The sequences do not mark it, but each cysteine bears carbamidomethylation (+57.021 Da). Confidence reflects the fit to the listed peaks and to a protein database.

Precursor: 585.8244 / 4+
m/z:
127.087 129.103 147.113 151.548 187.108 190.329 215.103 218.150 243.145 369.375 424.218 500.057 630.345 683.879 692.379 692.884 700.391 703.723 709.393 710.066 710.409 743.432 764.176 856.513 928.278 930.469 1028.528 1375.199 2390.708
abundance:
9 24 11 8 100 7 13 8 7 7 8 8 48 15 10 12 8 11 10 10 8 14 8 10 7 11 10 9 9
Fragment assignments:
y1+ +K 147.113
y2+ +A 218.150
y6+ 630.345
y7+ +I 743.432
y8+ +L 856.513
y19+++ 709.393
b2+ +DV 215.103
y1-H2O+ 129.103
a2+ 187.108
NK internal 243.145
Best candidate: DVTNSELREVVNKLIPDSIAK
Estimated confidence: 90%
Chemical formula: C101H174N28O35
Calculated mass: 2339.2696 Da
Explained intensity: 58%
Cleavages seen: 6 of 20
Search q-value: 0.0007
Protein: Small ribosomal subunit protein eS1 (LOC113498677, A0A7E5W2S7)
Protein positions: 178-198
Species: Trichoplusia ni
Observed mass: 2339.268 Da
Order not shown by the fragments: D1-V2, T3-K13, P16-I19

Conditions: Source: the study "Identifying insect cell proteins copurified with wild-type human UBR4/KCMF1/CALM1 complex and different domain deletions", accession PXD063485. Sample origin: Trichoplusia ni. The sample: strain: High Five cells; material: purified recombinant human UBR4/KCMF1/CALM1 complex with copurified insect proteins; extract: HisTrap affinity and size-exclusion purification. Digestion was done with Asp-N. Mass spectrometer: Orbitrap Exploris 480. Fragmentation method: HCD.